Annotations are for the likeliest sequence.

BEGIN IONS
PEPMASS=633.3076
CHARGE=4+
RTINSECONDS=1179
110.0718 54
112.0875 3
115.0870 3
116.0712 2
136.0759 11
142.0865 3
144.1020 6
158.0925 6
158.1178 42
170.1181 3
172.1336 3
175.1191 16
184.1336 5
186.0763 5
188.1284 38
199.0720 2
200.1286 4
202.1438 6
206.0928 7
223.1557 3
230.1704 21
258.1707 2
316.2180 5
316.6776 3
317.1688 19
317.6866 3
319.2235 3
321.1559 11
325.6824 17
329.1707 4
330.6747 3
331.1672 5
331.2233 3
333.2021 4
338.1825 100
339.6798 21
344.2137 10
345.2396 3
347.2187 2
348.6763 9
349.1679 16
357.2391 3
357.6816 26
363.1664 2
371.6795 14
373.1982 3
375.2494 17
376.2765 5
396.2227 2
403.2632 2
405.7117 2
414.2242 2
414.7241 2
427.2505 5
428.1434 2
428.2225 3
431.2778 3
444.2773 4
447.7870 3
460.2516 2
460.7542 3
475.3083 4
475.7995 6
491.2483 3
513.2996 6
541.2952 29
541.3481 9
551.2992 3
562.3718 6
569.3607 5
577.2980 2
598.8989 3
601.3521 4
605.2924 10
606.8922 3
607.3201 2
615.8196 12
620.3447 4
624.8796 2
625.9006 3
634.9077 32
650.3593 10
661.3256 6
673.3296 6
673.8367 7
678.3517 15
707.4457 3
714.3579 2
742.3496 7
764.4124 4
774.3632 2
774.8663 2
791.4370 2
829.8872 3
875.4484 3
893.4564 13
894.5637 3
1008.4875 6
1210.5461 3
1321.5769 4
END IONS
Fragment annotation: 175.1191 -> y1; 338.1825 -> y2; 551.2992 -> y6^2; 615.8196 -> y7^2; 673.3296 -> y8^2; 774.3632 -> y10^2; 344.2137 -> b1; 491.2483 -> b2; 605.2924 -> b3; 742.3496 -> b4; 371.6795 -> b4^2; 428.2225 -> b5^2; 158.0925 -> y1-NH3; 321.1559 -> y2-NH3; 829.8872 -> y11-NH3^2; 427.2505 -> b2-CH4SO; 541.2952 -> b3-CH4SO; 678.3517 -> b4-CH4SO; 363.1664 -> b4-NH3^2; 791.4370 -> b5-CH4SO; 316.2180 -> a1; 577.2980 -> a3; 714.3579 -> a4; 601.3521 -> internal-K[TMT6plex]QD; 764.4124 -> internal-YK[TMT6plex]QD; 110.0718 -> immonium H; 112.0875 -> immonium R-NH3; 136.0759 -> immonium Y; 230.1704 -> cleaved tag; 673.8367 -> y8^2 13C; 774.8663 -> y10^2 13C
What it could be:
1. [TMT6plex]-NM[Oxidation]NHIQSDN[Deamidated]EYK[TMT6plex]QDYR (confidence 0.98)
Calculated mass: 2529.1960 Da | Precursor mass error: +2.1 ppm | Explained intensity: 44% | Backbone bonds with an ion: 11 of 15 | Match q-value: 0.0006 | From protein: Nebulin (Neb, A0A571BF58) | Location: 2153-2168 | Order taken from the database: S7-D8, Y11-D14

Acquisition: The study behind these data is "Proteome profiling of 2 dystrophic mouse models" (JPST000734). The sample derives from Mus musculus. Conditions of this sample: strain: C57BL/6 background; material: tibialis anterior muscle; health: mixed: healthy and Duchenne muscular dystrophy models; time: 80 weeks of age; multiplexed genotypes: wild type, mdx, mdx52 (3 mice each); fraction: IEF fraction 59. Enzyme used for proteolysis: trypsin. Which instrument and fragmentation? Q Exactive and HCD.